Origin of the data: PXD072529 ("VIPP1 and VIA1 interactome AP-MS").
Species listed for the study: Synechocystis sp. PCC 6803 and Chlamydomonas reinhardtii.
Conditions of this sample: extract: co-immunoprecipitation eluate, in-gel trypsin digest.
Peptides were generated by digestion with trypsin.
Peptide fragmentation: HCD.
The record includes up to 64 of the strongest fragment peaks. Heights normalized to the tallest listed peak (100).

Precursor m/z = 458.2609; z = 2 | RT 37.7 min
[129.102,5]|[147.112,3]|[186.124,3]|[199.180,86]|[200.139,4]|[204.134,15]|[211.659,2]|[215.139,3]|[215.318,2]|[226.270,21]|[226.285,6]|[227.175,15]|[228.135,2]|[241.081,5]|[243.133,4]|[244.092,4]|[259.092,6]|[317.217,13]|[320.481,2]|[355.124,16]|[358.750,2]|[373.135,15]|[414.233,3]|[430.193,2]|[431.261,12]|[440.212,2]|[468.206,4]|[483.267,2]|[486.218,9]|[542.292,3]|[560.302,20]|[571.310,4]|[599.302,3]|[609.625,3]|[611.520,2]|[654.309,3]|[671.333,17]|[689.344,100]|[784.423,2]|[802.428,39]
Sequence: IIEENLGK (0.99)
PTMs: none
Theoretical neutral mass: 914.5073 Da
Precursor mass error: -0.1 ppm
Share of listed intensity explained: 89%
Cleavages seen: 7 of 7
Source protein: 60S ribosomal protein L7 (CHLRE_12g537800v5, A0A2K3D598)
Protein positions: 165-172
Taxon: Chlamydomonas reinhardtii
Measured neutral mass: 914.507 Da
Residues the ladder does not order: none
Peak identities:
129.10  y1-H2O
147.11  y1
186.12  y2-H2O
199.18  a2
200.14  internal NL-CO
204.13  y2
215.14  internal IE-CO
227.18  b2
228.14  internal NL
241.08  internal EE-H2O
243.13  internal IE
244.09  internal EN
259.09  internal EE
317.22  y3
355.12  internal EEN-H2O
373.14  internal EEN
414.23  y4-NH3
431.26  y4
486.22  internal IEEN
542.29  y5-H2O
560.30  y5
571.31  a5
599.30  b5
671.33  y6-H2O
689.34  y6
784.42  y7-H2O
802.43  y7